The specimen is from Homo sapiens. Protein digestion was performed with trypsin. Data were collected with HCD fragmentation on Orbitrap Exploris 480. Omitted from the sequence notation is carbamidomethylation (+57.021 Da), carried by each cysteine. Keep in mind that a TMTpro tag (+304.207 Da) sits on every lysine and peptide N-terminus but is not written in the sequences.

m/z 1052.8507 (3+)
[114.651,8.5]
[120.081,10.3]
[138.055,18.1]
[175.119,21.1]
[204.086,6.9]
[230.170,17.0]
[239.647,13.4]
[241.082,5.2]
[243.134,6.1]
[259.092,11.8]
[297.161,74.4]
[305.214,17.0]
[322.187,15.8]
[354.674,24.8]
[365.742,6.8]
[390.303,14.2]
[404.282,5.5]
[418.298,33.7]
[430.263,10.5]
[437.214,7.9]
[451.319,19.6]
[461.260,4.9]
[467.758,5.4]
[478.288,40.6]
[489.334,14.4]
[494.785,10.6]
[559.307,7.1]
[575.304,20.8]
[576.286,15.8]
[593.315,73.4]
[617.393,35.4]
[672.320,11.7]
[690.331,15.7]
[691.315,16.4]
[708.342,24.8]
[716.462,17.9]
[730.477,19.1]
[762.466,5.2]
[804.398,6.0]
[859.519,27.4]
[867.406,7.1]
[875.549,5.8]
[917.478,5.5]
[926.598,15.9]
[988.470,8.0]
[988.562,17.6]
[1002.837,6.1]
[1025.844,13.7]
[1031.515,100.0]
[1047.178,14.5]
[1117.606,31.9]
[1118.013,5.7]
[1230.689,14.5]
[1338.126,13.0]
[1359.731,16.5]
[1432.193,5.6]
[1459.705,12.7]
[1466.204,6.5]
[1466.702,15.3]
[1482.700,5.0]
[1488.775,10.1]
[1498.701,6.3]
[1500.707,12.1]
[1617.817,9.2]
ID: IAQLEEELEEEQSNM[Oxidation]ELLN[Deamidated]DRFR (confidence 0.99)
Molecular formula: C127[13C]7H215N33[15N]2O50S
Calculated mass: 3155.5253 Da
Matched intensity: 73%
Backbone bonds with an ion: 17 of 22
Organism: Homo sapiens
Observed mass: 3155.530 Da
Residues whose order the peaks leave open: Q12-E16
Annotation: 1031.515 p-CH4SO³⁺, 297.161 y(4)²⁺, 593.315 y(4), 478.288 y(3), 617.393 b(3), 418.298 b(1), 1117.606 b(7), 859.519 b(5), 708.342 y(5), 354.674 y(5)²⁺, 175.119 y(1), 575.304 y(4)-H2O, 730.477 b(4), 988.562 b(6), 305.214 intact tag, 1359.731 b(9), 691.315 y(5)-NH3, 322.187 y(2), 576.286 y(4)-NH3, 690.331 y(5)-H2O, 1230.689 b(8), 1047.178 p-NH3³⁺, 489.334 b(2), 390.303 a(1), 239.647 y(3)²⁺, 259.092 int(EE), 120.081 Imm-F, 1488.775 b(10), 1617.817 b(11), 243.134 int(LE), 804.398 y(6)-NH3, 917.478 y(7)-NH3, 467.758 y(7)²⁺, 241.082 int(EE-H2O), 1482.700 b(22)-H2O²⁺, 461.260 y(3)-NH3